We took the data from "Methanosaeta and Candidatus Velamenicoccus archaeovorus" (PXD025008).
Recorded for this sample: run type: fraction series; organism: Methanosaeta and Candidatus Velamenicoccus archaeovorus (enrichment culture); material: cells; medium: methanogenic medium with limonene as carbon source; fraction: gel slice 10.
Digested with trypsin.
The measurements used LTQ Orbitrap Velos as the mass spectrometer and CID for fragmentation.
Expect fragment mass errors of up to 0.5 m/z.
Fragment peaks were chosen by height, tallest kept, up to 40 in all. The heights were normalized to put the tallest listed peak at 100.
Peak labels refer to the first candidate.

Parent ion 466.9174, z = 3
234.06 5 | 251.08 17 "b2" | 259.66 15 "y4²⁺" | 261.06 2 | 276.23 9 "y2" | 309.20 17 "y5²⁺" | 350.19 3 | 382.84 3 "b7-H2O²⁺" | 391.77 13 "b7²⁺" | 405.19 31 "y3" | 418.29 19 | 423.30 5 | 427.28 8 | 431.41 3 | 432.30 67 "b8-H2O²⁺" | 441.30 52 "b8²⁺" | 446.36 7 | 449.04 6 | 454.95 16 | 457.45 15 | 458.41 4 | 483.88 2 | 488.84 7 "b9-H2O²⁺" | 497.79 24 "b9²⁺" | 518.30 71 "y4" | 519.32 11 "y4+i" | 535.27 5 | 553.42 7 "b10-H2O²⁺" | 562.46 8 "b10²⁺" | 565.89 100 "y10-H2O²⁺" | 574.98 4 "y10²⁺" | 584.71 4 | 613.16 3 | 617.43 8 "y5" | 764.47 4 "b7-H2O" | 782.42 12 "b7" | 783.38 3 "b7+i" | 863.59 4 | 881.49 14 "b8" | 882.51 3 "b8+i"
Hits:
* IHPFEGTVIETR (very strong)
Mods: none
Formula: C63H99N17O19
Precursor error: +0.0 ppm
Intensity explained: 82%
Bond coverage: 5 of 11
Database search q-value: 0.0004
Residues the ladder does not order: I1-H2, P3-T7, T11-R12